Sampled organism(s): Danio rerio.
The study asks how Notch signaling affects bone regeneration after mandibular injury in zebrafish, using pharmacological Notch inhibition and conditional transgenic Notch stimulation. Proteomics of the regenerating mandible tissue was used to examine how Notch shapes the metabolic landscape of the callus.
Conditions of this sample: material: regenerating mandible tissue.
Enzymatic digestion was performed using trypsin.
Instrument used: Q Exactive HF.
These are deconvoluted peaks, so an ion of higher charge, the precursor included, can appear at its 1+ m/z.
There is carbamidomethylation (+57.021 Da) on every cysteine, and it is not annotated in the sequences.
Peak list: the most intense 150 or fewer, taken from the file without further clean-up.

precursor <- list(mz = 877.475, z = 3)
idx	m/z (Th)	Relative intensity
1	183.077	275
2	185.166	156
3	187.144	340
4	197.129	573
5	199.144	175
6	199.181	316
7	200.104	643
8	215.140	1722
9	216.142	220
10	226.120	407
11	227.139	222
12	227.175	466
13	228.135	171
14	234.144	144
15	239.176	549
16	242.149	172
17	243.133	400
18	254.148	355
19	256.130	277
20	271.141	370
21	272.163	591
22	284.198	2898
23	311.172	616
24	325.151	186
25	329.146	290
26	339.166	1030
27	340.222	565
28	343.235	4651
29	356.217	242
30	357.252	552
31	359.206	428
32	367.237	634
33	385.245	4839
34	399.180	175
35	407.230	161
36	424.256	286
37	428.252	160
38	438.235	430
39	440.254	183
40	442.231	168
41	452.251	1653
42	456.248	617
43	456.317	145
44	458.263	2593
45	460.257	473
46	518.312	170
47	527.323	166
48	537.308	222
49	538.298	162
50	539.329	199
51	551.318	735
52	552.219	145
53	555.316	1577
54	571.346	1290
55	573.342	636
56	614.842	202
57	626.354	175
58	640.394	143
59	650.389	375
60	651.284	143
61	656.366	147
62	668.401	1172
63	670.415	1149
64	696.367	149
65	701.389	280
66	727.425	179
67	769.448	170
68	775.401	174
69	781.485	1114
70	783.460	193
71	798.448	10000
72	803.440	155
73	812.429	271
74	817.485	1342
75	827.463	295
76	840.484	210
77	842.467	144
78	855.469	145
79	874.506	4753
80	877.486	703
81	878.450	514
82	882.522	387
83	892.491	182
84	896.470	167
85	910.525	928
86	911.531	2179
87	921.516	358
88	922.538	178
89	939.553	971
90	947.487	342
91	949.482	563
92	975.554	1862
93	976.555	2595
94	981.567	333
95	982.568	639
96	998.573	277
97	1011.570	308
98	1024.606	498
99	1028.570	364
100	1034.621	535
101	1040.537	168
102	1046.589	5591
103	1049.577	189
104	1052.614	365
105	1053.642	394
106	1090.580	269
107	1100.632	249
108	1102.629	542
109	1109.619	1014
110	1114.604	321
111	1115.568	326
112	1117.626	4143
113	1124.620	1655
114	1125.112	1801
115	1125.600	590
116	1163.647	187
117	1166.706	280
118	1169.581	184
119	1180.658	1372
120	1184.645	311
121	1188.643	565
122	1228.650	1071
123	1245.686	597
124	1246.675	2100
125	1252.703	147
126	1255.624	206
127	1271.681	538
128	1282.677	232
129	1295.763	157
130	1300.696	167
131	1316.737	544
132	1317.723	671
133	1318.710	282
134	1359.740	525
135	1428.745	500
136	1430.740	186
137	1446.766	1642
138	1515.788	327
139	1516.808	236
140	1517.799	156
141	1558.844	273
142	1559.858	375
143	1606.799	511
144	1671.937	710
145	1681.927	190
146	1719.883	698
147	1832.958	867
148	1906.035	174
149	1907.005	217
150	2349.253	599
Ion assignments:
228.135 internal-GGL
284.198 internal-GLL
311.172 a4
339.166 b4
359.206 y3
399.180 internal-NFH
424.256 a5
452.251 b5
460.257 y4
551.318 b6
555.316 y5-18
573.342 y5
701.389 y6
798.448 y7
812.429 b8
911.531 y8
949.482 b9
1024.606 y9
1040.537 y18^2
1115.568 b11-18
1184.645 y10
1228.650 b23^2
1246.675 b12
1271.681 y11
1359.740 b13
1428.745 b14-18
1446.766 b14
1606.799 b15
1681.927 y15
1719.883 b16
1832.958 b17
ID: [-17.0265]-QGGLLVNFHPSILSCLLPQLTSPR
Chance of being right: 99%
Next best: n/a
Modified residues: cyclisation to pyroglutamate on the N-terminus; Calculated monoisotopic mass: 2629.4050 Da; Share of listed intensity explained: 31%; Protein: Cullin-associated NEDD8-dissociated protein 1 (cand1, Q802V5); Position in protein: 165-188; Species: Danio rerio; Order taken from the database: Q1-L4, N7-F8, P10-I12, S22-P23